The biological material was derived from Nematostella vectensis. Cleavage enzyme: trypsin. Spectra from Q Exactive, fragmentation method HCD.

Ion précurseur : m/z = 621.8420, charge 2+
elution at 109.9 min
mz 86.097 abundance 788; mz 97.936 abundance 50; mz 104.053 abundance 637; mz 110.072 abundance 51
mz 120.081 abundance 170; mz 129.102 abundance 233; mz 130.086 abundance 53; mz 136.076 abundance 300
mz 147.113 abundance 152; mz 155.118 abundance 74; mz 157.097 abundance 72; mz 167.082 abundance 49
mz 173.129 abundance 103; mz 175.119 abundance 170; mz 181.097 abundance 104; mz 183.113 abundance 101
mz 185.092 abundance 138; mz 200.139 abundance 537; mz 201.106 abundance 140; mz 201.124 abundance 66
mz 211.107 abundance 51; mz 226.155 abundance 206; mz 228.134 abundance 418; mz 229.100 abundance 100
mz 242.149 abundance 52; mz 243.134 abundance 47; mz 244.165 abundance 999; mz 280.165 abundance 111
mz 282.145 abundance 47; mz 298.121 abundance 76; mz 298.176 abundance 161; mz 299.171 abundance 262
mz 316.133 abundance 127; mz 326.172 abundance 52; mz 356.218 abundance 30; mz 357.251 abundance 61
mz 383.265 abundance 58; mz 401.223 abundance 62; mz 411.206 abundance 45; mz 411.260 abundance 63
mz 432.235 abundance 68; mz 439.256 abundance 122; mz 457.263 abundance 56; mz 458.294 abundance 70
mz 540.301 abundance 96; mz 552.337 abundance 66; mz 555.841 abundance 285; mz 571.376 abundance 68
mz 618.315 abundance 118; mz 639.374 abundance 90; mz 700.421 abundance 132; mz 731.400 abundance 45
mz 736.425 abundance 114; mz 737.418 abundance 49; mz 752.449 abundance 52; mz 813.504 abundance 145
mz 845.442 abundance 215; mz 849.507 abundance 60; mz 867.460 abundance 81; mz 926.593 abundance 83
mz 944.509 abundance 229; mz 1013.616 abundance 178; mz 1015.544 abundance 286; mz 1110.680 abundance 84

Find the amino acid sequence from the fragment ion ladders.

The neutral mass is 1241.669 Da for the 2+ precursor at m/z 621.8420.

y-ion series, C-terminus onward, starting at 19.018 (water plus a proton):
y1 175.119: +156.101 = R
y3 432.235: +257.116 = tentatively A + W, or E + Q, order unknown
y4 618.315: +186.080 = W
y5 731.400: +113.085 = L/I
y6 845.442: +114.042 = N
y7 944.509: +99.067 = V
y8 1015.544: +71.035 = A
Delta (MH+ - last y): 227.13 = tentatively A + R, or L/I + N, or Q + V, order unknown

b series from the N-terminal end, starting value H+ (1.007):
b2 228.134: +227.127 = tentatively A + R, or L/I + N, or Q + V, order unknown
b3 299.171: +71.037 = A

These singly charged ions give only part of the sequence: <gap 227.127>AVNLW<gap 257.116>R. L stands for leucine or isoleucine, which have the same mass.

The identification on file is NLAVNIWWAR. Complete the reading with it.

227.127 = NL (calculated 227.127)
257.116 = WA (calculated 257.116)
Peptide mass: 1241.667 Da (calculated).

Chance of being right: 99%
Peak assignments: [(175.12, "y1"), (432.24, "y3"), (618.32, "y4"), (731.40, "y5"), (845.44, "y6"), (944.51, "y7"), (1015.54, "y8"), (228.13, "b2"), (299.17, "b3"), (211.11, "b2-NH3"), (282.15, "b3-NH3"), (200.14, "a2"), (86.10, "immonium L/I")]